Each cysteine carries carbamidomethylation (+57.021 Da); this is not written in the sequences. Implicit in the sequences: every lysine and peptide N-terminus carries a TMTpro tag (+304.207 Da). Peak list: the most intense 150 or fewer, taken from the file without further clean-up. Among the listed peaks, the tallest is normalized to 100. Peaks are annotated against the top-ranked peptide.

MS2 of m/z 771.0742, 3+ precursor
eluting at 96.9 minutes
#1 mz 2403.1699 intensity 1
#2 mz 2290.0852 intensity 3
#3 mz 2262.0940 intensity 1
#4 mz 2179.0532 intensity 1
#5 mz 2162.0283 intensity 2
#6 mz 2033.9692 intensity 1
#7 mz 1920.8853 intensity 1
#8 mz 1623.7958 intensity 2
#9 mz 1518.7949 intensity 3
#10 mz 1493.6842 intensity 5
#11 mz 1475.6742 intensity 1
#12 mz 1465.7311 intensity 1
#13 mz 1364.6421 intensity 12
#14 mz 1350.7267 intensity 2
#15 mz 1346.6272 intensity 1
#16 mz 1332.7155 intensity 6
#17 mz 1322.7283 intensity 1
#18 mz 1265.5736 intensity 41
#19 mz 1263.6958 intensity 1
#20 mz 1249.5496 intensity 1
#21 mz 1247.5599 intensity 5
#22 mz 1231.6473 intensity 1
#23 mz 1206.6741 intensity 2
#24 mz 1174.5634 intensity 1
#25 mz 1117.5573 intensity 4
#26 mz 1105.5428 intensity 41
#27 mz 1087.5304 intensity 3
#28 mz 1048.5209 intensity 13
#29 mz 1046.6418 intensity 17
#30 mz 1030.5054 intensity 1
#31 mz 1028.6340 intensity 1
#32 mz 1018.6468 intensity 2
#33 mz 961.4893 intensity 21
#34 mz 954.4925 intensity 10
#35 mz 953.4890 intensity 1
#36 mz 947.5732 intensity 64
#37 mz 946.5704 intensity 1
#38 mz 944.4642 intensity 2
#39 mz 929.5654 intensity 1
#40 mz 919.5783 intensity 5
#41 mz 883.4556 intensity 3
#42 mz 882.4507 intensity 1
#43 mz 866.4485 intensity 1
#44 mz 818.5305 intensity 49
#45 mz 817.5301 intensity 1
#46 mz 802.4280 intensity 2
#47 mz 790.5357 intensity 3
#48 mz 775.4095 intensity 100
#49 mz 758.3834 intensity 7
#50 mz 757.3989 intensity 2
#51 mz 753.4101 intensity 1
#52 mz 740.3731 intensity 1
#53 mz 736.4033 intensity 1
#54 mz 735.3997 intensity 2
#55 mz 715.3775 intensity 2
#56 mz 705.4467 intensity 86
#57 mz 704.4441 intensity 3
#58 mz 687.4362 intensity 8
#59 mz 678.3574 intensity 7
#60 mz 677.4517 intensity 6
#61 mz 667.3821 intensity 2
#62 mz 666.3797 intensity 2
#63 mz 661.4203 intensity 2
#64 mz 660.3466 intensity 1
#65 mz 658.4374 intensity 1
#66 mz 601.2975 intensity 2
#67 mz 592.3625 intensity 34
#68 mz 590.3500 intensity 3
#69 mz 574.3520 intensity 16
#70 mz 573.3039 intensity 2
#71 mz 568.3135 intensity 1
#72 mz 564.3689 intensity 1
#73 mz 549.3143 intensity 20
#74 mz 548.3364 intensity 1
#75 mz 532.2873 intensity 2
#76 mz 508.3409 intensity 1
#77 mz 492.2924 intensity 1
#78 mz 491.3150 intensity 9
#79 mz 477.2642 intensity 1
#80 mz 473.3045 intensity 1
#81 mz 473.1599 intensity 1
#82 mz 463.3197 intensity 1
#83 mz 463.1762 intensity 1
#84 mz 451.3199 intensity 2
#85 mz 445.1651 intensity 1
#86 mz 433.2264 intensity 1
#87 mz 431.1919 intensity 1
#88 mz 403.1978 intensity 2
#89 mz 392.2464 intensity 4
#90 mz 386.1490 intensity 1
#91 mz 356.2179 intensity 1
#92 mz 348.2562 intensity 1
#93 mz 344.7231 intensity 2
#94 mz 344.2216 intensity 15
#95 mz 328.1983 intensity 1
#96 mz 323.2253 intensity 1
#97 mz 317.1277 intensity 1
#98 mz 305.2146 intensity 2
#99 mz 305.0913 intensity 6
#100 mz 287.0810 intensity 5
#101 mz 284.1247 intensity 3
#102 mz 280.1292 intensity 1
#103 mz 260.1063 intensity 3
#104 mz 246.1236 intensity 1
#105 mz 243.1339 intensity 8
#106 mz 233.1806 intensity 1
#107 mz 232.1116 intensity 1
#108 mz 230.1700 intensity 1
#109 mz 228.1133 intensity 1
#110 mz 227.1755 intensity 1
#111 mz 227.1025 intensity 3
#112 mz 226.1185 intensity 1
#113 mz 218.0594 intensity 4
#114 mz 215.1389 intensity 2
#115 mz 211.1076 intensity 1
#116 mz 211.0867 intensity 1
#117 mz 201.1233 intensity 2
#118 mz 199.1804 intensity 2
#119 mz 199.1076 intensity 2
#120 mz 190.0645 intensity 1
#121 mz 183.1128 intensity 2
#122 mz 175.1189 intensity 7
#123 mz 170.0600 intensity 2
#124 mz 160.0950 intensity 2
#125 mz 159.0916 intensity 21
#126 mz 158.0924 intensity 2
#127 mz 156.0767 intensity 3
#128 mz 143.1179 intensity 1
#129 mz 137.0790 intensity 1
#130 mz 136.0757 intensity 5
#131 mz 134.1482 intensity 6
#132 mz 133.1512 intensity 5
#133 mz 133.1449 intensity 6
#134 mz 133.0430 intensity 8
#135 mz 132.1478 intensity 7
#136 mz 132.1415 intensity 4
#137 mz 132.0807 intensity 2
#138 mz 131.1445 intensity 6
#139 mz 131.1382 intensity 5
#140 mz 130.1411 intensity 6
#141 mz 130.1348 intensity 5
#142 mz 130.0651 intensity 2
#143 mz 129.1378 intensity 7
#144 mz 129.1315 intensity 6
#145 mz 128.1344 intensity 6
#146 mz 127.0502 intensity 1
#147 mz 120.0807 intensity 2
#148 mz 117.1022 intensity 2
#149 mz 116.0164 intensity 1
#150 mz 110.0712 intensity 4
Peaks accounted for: y1 175.1189 | y4 492.2924 | y5 549.3143 | y6 678.3574 | y7 775.4095 | y8 961.4893 | y9 1048.5209 | y10 1105.5428 | y11 1265.5736 | y12 1364.6421 | y13 1493.6842 | b1 392.2464 | b2 491.3150 | b3 592.3625 | b4 705.4467 | b5 818.5305 | b6 947.5732 | b7 1046.6418 | b8 1206.6741 | b9 1263.6958 | b10 1350.7267 | y1-NH3 158.0924 | y3-NH3 328.1983 | y5-NH3 532.2873 | y6-H2O 660.3466 | y7-H2O 757.3989 | y7-NH3 758.3834 | y8-NH3 944.4642 | y9-H2O 1030.5054 | y10-H2O 1087.5304 | y11-H2O 1247.5599 | y12-H2O 1346.6272 | y13-H2O 1475.6742 | b2-H2O 473.3045 | b3-H2O 574.3520 | b4-H2O 687.4362 | b6-H2O 929.5654 | b7-H2O 1028.6340 | b10-H2O 1332.7155 | b11-H2O 1518.7949 | a2 463.3197 | a3 564.3689 | a4 677.4517 | a5 790.5357 | a6 919.5783 | a7 1018.6468 | a10 1322.7283 | VT-H2O internal 183.1128 | CG-CO internal 190.0645 | PE-CO internal 199.1076 | LL-CO internal 199.1804 | VT internal 201.1233 | TL internal 215.1389 | CG internal 218.0594 | PE internal 227.1025 | LL internal 227.1755 | VC-CO internal 232.1116 | LE internal 243.1339 | VC internal 260.1063 | PEG internal 284.1247 | CGS-H2O internal 287.0810 | CGS internal 305.0913 | VCG internal 317.1277 | LLE internal 356.2179 | PEGF internal 431.1919 | PEGFGL internal 601.2975 | immonium F 120.0807 | immonium C(cam) 133.0430 | immonium W 159.0916 | tag ion 305.2146 | reporter ion 128.1344 | reporter ion 129.1315 | reporter ion 129.1378 | reporter ion 130.1348 | reporter ion 130.1411 | reporter ion 131.1382 | reporter ion 131.1445 | reporter ion 132.1415 | reporter ion 132.1478 | reporter ion 133.1449 | reporter ion 133.1512 | reporter ion 134.1482 | immonium W M+1 160.0950
Leading candidate: SVTLLEVCGSWPEGFGLR [99%]
Modifications: only the fixed ones
Molecular formula: C98[13C]7H164N24[15N]2O30S
Mass error: +0.2 ppm
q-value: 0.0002
Neutral mass: 2310.201 Da
Stretches of unproven order: F15-L17

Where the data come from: Derived from Rattus norvegicus. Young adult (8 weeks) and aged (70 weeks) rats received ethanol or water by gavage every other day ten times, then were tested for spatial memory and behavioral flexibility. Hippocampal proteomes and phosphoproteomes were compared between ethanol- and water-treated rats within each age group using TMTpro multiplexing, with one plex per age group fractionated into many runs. The sample: material: hippocampus; time: aged (70 weeks old at start); tmt mix: ethanol gavage and water gavage rats; fraction: 10. The peptides come from proteins digested with trypsin. Spectra were acquired on Q Exactive HF.